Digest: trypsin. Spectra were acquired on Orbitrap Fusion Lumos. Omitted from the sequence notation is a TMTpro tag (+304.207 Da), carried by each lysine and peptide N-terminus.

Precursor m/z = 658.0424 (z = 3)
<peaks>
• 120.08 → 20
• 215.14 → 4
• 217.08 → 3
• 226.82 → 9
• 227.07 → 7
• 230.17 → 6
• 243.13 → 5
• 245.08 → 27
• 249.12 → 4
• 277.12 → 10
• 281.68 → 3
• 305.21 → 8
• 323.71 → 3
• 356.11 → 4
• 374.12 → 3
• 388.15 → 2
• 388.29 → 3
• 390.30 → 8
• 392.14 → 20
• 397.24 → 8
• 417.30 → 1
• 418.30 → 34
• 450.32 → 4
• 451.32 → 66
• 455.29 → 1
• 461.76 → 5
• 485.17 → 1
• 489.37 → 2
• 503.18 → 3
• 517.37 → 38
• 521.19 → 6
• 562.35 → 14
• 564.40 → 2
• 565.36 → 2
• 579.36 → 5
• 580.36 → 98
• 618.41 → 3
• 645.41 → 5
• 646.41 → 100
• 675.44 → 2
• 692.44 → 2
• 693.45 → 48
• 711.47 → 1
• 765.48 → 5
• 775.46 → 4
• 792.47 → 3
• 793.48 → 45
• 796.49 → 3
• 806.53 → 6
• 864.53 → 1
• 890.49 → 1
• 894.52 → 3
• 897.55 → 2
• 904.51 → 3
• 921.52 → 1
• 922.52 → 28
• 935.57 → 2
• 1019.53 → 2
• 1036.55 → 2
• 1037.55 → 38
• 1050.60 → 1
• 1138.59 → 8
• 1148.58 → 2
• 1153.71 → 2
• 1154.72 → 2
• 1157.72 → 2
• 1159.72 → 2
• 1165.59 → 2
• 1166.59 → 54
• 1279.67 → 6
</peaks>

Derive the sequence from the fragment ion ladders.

Precursor neutral mass is 1971.105 Da (m/z 658.0424, charge state 3+).

The y-ion series, read from the C-terminus, with a start of 19.018 (water plus a proton):
y1 451.32: +432.30 = K(+304.21)
y2 580.36: +129.04 = E
y3 693.45: +113.09 = L/I
y4 806.53: +113.08 = L/I
y5 935.57: +129.04 = E
y6 1050.60: +115.03 = D
Last y -> MH+ (whole peptide): 921.51 = an unread stretch

The b ladder begins at 1.007 (a proton) and is read from the N-terminus:
b1 418.30: +417.29 = L/I with the terminal +304.21
b2 517.37: +99.07 = V
b3 646.41: +129.04 = E
b4 793.48: +147.07 = F
b5 922.52: +129.04 = E
b6 1037.55: +115.03 = D
b7 1166.59: +129.04 = E
b8 1279.67: +113.08 = L/I
Interval from the last b ion to the full peptide (MH+ less H2O): 674.43 = an unread stretch

Matched to IVEFEDELLEK, 1971.106 Da calc. The steps do not tell L from I, so the letters chosen there are not shown by the ladders.

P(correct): 99%
Peak annotations:
646.41 b3
580.36 y2
451.32 y1
1166.59 b7
693.45 y3
793.48 b4
517.37 b2
1037.55 b6
418.30 b1
922.52 b5
245.08 internal ED
392.14 internal FED
120.08 F immonium
562.35 y2-18
277.12 internal EF
1138.59 a7
305.21 intact tag
390.30 a1
227.07 internal ED-18
806.53 y4
1279.67 b8
521.19 internal EFED
765.48 a4
243.13 internal EL
215.14 internal EL-28
775.46 b4-18
356.11 internal EDE-18
249.12 internal EF-28
618.41 a3
281.68 y2-18^2+
904.51 b5-18
894.52 a5
217.08 internal ED-28
374.12 internal EDE
675.44 y3-18
1019.53 b6-18
1148.58 b7-18
489.37 a2
935.57 y5
1050.60 y6